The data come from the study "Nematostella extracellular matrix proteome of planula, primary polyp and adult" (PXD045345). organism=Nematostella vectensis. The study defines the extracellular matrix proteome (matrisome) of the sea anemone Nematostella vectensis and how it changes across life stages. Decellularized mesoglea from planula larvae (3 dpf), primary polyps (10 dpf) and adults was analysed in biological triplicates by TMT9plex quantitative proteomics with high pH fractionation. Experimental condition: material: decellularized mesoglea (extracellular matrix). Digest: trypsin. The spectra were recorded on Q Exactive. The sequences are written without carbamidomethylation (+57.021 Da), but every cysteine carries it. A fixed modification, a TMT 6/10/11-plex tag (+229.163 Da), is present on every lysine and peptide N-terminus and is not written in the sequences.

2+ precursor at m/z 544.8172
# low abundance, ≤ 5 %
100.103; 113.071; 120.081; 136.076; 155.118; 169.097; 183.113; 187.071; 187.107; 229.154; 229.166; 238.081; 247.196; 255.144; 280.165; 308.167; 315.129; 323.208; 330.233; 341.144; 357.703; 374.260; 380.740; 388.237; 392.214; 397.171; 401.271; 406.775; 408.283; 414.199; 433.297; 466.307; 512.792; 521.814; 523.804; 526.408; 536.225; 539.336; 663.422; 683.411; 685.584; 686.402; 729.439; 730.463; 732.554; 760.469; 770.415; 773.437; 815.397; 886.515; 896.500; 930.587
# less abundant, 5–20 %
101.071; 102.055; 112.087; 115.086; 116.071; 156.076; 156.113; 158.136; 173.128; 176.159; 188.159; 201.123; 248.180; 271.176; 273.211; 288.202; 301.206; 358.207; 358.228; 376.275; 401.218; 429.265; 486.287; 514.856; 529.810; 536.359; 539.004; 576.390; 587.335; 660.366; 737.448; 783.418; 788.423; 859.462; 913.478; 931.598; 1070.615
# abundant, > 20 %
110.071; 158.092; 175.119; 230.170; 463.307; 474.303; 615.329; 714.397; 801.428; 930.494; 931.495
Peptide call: AQGEVSIR (prob. 99%)
Precursor error: +0.9 ppm | Backbone bonds with an ion: 7 of 7 | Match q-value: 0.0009 | Source protein: Cytoplasmic dynein 2 heavy chain 1 (NEMVEDRAFT_v1g244113, A7SBE7) | Residues: 1262-1269 | Observed mass: 1087.620 Da | Order not shown by the fragments: none
Peaks accounted for:
| m/z | ion |
|---|---|
| 175.119 | y1 |
| 288.202 | y2 |
| 474.303 | y4 |
| 660.366 | y6 |
| 788.423 | y7 |
| 301.206 | b1 |
| 429.265 | b2 |
| 486.287 | b3 |
| 615.329 | b4 |
| 714.397 | b5 |
| 801.428 | b6 |
| 158.092 | y1-NH3 |
| 271.176 | y2-NH3 |
| 358.207 | y3-NH3 |
| 770.415 | y7-H2O |
| 783.418 | b6-H2O |
| 896.500 | b7-H2O |
| 273.211 | a1 |
| 401.271 | a2 |
| 587.335 | a4 |
| 686.402 | a5 |
| 773.437 | a6 |
| 315.129 | internal QGE |
| 414.199 | internal QGEV |
| 101.071 | imm Q |
| 102.055 | imm E |
| 112.087 | imm R-NH3 |
| 230.170 | intact tag |